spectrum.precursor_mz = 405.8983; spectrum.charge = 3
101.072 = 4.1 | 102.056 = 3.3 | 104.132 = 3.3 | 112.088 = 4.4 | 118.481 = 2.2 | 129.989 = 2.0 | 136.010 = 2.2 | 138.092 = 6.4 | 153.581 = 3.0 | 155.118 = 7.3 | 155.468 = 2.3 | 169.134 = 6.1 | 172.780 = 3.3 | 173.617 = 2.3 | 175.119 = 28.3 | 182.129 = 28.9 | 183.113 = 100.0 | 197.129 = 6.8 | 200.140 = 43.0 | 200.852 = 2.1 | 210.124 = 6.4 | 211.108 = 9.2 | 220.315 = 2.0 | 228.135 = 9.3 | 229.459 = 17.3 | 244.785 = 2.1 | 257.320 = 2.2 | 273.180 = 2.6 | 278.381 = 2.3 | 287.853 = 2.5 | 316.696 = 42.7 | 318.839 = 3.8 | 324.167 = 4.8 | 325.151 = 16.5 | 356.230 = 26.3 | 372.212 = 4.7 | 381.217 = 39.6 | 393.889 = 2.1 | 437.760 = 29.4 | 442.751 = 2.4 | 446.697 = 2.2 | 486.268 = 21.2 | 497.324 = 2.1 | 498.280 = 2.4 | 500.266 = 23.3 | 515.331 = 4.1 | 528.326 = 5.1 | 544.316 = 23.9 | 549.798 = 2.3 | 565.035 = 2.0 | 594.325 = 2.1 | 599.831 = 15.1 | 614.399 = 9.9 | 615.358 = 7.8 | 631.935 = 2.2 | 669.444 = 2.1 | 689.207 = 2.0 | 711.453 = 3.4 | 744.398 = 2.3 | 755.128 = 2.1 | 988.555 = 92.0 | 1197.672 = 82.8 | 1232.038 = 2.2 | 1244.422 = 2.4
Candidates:
1. QVNLESLTRR [99%]
Modifications: none | Formula: C50H90N18O17 | Monoisotopic mass: 1214.6731 Da | Mass error: -0.1 ppm
Peak identities:
- 101.072: a1
- 102.056: imm E
- 112.088: imm R-NH3
- 175.119: y1
- 200.140: a2
- 210.124: b2-H2O
- 211.108: b2-NH3
- 228.135: b2
- 273.180: y4^2+
- 316.696: y5^2+
- 324.167: b3-H2O
- 325.151: b3-NH3
- 372.212: y6-H2O^2+
- 381.217: y6^2+
- 437.760: y7^2+
- 486.268: y8-NH3^2+
- 528.326: y4-NH3
- 544.316: y9^2+
- 615.358: y5-NH3
- 744.398: y6-NH3
- 988.555: y8

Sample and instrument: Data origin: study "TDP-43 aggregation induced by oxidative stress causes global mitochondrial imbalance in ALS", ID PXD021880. The sample was taken from Mus musculus. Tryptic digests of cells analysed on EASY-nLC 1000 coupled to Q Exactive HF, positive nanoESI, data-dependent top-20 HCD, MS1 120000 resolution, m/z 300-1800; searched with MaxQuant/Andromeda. The protease used was trypsin. Analysis was carried out on Q Exactive HF. Fragment m/z values are singly charged equivalents where a charge could be assigned, and as recorded otherwise.